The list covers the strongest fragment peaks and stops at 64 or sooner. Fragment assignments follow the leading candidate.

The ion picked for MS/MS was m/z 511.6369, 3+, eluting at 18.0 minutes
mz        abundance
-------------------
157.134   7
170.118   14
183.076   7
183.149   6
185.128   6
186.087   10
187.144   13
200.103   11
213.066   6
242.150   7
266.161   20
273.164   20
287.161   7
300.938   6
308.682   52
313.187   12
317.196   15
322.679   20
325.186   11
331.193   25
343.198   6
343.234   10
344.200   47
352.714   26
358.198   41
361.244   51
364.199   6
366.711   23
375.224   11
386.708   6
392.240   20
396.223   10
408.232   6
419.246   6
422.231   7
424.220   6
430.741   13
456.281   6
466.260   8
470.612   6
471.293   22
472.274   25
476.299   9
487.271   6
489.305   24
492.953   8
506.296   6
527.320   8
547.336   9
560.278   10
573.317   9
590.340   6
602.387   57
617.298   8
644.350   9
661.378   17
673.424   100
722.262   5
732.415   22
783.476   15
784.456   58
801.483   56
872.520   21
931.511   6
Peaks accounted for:
673.424 y5
784.456 y6-NH3
602.387 y4
801.483 y6
361.244 y2
358.198 b7-NH3++
331.193 b6++
489.305 y3
366.711 b7++
732.415 b7
471.293 y3-H2O
872.520 y7
322.679 b6-NH3++
266.161 b2
661.378 b6
430.741 b8++
313.187 int QAL
325.186 int PLN
200.103 int AQ
186.087 int NA
396.223 int PLNA
343.234 y2-H2O
476.299 b4
644.350 b6-NH3
573.317 b5-NH3
527.320 int ALQK[hydroxyisobutyryl]
466.260 b9++
157.134 int AL-CO
242.150 int LQ
287.161 b5-NH3++
422.231 b8-NH3++
590.340 b5
343.198 int QK[hydroxyisobutyryl]
185.128 int AL
931.511 b9
456.281 int LQK[hydroxyisobutyryl]
Candidates, best first:
#1 HKPLNAAQALQK[hydroxyisobutyryl]K - 0.80
#2 HKPLNAAQALQKK[hydroxyisobutyryl] - 0.10
The peaks do not settle the modification site.
Precursor neutral mass: 1531.889 Da

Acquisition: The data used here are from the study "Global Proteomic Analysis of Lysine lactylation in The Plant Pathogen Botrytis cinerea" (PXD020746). Recorded for this sample: organism: Botrytis cinerea; strain: B05.10; material: mycelium; genotype: wild type; medium: YEPD; extract: anti-lactyllysine enriched tryptic peptides. The peptides come from proteins digested with trypsin. Which instrument and fragmentation? Q Exactive HF and HCD.